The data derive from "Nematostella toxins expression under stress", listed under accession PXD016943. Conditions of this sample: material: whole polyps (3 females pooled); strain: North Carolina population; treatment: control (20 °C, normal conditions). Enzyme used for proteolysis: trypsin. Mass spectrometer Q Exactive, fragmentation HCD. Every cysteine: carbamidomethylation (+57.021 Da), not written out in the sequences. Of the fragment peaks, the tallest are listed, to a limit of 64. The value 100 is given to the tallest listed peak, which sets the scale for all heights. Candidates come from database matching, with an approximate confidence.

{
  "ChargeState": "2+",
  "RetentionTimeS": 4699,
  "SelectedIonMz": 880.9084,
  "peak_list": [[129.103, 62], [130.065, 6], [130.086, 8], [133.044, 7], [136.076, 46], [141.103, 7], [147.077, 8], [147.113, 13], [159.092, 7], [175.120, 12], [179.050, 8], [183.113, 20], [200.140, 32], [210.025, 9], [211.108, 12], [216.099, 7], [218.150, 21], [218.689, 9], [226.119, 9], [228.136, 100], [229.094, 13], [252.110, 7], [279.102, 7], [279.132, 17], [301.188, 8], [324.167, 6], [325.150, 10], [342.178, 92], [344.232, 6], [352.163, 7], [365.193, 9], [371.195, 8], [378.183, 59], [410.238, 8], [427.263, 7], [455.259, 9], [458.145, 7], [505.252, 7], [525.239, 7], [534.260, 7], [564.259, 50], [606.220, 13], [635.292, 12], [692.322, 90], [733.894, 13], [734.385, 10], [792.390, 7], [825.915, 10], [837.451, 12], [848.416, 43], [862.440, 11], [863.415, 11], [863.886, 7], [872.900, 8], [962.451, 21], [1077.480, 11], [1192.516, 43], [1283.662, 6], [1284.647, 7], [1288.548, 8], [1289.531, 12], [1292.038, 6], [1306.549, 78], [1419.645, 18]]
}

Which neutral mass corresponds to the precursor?
It is 1759.802 Da, since (m/z − 1.00728) × 2 gives that value.

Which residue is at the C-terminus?
K, that is, lysine.

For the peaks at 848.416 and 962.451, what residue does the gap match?
The match is asparagine (N): gap 114.035, residue mass 114.043.

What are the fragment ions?
147.11 is y1; 218.15 is y2; 378.18 is y3; 564.26 is y4; 635.29 is y5; 692.32 is y6; 848.42 is y8; 962.45 is y9; 1077.48 is y10; 1192.52 is y11; 1306.55 is y12; 1419.65 is y13; 228.14 is b2; 342.18 is b3; 455.26 is b4; 129.10 is y1-H2O; 130.09 is y1-NH3; 1288.55 is y12-H2O; 1289.53 is y12-NH3; 211.11 is b2-NH3; 324.17 is b3-H2O; 325.15 is b3-NH3; 200.14 is a2; 229.09 is internal NN; 133.04 is Imm-C(cam); 159.09 is Imm-W

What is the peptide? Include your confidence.
1. LNNLNDDNGVGAWCAK - near certain